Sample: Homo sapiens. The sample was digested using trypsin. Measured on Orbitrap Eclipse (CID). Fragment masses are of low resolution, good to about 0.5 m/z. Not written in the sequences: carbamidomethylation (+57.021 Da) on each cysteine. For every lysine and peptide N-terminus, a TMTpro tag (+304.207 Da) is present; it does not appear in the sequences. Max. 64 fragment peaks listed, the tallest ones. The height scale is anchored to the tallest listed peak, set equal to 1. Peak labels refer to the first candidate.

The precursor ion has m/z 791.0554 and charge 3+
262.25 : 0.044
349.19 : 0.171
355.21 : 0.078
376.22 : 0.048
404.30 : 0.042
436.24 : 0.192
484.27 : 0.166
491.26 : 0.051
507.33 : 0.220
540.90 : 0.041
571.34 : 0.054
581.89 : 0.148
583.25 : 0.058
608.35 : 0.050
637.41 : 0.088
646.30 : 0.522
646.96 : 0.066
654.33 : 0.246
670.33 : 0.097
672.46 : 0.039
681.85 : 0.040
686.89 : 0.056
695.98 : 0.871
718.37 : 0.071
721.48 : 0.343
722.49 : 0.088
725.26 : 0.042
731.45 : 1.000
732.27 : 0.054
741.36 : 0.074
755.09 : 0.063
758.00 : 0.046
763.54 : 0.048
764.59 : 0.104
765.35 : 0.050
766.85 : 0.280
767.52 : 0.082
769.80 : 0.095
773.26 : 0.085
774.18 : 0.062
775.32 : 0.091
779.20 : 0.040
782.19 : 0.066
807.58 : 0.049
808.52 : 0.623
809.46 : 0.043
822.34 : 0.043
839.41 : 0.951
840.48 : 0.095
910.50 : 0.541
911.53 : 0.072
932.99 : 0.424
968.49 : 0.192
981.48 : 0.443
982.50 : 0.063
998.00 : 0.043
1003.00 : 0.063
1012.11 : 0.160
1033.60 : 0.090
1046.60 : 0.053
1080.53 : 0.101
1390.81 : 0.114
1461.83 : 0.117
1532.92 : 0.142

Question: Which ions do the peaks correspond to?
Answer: 262.25 = y2 +SR | 349.19 = y3 +S | 436.24 = y4 +S | 654.33 = y6 +M[+15.9949]A | 839.41 = y8 +GQ | 910.50 = y9 +A | 981.48 = y10 +A | 491.26 = y10²⁺ | 1080.53 = y11 +V | 540.90 = y11²⁺ | 376.22 = b1 +A | 608.35 = b3 +MT | 721.48 = b4 +L | 808.52 = b5 +S | 1033.60 = b7 +PQ | 581.89 = b8²⁺ +E | 1390.81 = b10 +EV | 695.98 = b10²⁺ | 1461.83 = b11 +A | 731.45 = b11²⁺ | 1532.92 = b12 +A | 766.85 = b12²⁺ | 968.49 = b16²⁺ | 1012.11 = b17²⁺ +S | 822.34 = y8-NH3 | 686.89 = b10-H2O²⁺ | 758.00 = b12-H2O²⁺ | 1003.00 = b17-H2O²⁺ | 1046.60 = b18-H2O²⁺ | 507.33 = y5 or b2 | 637.41 = y6-NH3 or b9-H2O²⁺ | 646.30 = b9²⁺ or b16³⁺ | 932.99 = y18²⁺ or b15²⁺ | 722.49 = b4 M+1 | 809.46 = b5 M+1 | 840.48 = y8 M+1 | 911.53 = y9 M+1 | 982.50 = y10 M+1

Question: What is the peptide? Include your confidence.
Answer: AMTLSPQEEVAAGQM[+15.9949]ASSSR
Chance of being right: 99%
Runners-up: none in contention

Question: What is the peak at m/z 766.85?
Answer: m/z 766.85 corresponds to b12²⁺, i.e. the first 12 residues (AMTLSPQEEVAA), charge 2+.

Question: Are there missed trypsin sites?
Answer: Count: 0.

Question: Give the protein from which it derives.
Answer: Transforming acidic coiled-coil-containing protein 3 (TACC3, Q9Y6A5), residues 313 to 332.

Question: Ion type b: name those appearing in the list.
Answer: b1, b3, b4, b5, b7, b8, b10, b11, b12, b16 and b17.